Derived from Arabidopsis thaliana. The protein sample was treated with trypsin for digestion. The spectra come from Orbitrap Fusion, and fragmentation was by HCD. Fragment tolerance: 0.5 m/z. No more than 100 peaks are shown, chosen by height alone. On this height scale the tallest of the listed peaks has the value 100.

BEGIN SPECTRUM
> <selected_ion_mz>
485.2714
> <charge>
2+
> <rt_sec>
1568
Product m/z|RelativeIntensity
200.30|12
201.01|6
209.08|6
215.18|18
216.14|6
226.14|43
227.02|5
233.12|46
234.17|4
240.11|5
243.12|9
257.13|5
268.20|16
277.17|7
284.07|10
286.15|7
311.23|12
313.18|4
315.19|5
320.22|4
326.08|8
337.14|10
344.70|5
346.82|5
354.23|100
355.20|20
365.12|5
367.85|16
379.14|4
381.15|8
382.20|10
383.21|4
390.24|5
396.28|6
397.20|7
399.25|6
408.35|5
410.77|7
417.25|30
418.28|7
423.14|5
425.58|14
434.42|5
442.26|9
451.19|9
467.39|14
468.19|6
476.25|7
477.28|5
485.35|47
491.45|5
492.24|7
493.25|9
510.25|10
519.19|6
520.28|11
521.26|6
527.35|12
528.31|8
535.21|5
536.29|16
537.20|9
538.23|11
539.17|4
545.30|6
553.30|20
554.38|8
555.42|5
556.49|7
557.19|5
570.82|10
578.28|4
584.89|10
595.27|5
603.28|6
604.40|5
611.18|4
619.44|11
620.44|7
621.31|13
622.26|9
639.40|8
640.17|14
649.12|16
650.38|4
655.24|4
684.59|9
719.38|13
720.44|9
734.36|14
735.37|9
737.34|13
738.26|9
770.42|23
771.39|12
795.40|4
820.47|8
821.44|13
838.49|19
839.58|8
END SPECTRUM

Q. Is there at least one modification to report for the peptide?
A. No.

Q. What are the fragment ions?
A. b2 (200.30), y2-H2O (215.18), y2 (233.12), y3 (320.22), y4-H2O (399.25), y4 (417.25), y4+i (418.28), b5-NH3 (536.29), y5 (545.30), b5 (553.30), b5+i (554.38), b6 (650.38), b7-H2O (719.38), b7 (737.34), y7 (770.42), y7+i (771.39), b8-H2O (820.47), b8-NH3 (821.44), b8 (838.49), b8+i (839.58)

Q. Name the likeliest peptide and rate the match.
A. AKPQQPSTL
Chance of being right: 99%